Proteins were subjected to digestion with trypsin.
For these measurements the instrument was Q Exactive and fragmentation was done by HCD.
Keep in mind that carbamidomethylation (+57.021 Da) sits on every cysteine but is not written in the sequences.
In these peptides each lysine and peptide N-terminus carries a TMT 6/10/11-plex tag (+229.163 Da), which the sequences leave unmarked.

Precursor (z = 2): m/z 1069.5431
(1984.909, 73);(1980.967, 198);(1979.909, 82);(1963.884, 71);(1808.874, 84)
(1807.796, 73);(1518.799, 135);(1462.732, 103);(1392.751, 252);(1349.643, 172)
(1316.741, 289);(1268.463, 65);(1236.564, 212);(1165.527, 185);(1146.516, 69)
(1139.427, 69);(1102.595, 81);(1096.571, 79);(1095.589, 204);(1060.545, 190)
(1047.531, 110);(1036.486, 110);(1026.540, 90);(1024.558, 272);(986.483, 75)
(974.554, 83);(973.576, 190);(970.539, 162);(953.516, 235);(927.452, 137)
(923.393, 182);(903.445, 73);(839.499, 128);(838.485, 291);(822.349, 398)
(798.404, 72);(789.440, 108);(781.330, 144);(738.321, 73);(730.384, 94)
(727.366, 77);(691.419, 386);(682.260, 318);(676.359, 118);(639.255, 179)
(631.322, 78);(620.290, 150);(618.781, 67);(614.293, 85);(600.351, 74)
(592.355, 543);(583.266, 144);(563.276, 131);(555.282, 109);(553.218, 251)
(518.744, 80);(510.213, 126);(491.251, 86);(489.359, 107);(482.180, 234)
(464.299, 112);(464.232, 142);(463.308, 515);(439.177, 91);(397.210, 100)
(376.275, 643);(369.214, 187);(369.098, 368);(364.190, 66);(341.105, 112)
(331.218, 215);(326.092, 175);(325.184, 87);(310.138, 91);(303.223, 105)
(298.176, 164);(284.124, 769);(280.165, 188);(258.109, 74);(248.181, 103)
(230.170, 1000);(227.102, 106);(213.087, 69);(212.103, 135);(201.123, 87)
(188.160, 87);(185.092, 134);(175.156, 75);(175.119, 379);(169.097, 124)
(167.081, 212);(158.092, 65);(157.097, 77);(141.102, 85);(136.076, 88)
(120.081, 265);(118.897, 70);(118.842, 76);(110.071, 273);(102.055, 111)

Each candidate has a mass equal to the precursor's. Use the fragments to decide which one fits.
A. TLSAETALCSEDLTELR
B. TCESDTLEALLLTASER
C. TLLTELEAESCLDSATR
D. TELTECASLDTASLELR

Which one? B, TCESDTLEALLLTASER. In terms of matched b and y ions, the counts are 2 for A, 18 for B, 2 for C and 4 for D.

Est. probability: 0.99
Ion assignments: 230.17 (whole tag), 822.35 (b5), 175.12 (y1), 1316.74 (y12), 331.22 (b1), 1236.56 (b9), 1060.55 (prec-H2O 2+), 973.58 (y9), 1165.53 (b8), 923.39 (b6), 1349.64 (b10), 620.29 (b3), 1518.80 (y14), 563.28 (y5), 676.36 (y6), 102.06 (imm(E)), 1036.49 (b7), 789.44 (y7), 303.22 (a1), 1462.73 (b11), 491.25 (b2), 1102.60 (y10), 158.09 (y1-NH3)